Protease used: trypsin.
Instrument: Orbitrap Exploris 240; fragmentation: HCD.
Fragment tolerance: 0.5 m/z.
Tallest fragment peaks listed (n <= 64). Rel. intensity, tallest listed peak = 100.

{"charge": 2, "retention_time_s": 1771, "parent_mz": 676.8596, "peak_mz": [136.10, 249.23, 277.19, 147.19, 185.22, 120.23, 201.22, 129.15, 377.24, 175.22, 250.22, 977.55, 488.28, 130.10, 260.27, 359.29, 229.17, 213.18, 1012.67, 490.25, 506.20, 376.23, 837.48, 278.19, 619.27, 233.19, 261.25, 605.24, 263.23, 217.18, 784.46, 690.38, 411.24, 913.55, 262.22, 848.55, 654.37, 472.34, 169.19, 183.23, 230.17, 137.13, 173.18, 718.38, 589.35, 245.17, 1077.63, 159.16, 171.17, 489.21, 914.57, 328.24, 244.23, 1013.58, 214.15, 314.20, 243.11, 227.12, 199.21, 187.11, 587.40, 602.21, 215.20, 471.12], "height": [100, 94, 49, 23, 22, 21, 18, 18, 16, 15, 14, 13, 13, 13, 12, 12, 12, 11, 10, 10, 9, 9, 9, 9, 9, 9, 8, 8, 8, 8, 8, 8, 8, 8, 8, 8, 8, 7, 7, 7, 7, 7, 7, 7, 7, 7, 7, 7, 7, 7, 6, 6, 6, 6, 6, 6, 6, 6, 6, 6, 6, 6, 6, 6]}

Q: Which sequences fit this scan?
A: YLVENM(ox)DIVIK
Chance of being right: 0.99

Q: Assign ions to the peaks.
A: 147.19 y1; 260.27 y2; 359.29 y3; 472.34 y4; 587.40 y5; 848.55 y7; 977.55 y8; 277.19 b2; 376.23 b3; 619.27 b5; 129.15 y1-H2O; 243.11 y2-NH3; 488.28 b4-NH3; 249.23 a2

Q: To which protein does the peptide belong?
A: Translocon-associated protein subunit beta (551559, A0A7M7TFQ3), residues 38 to 48.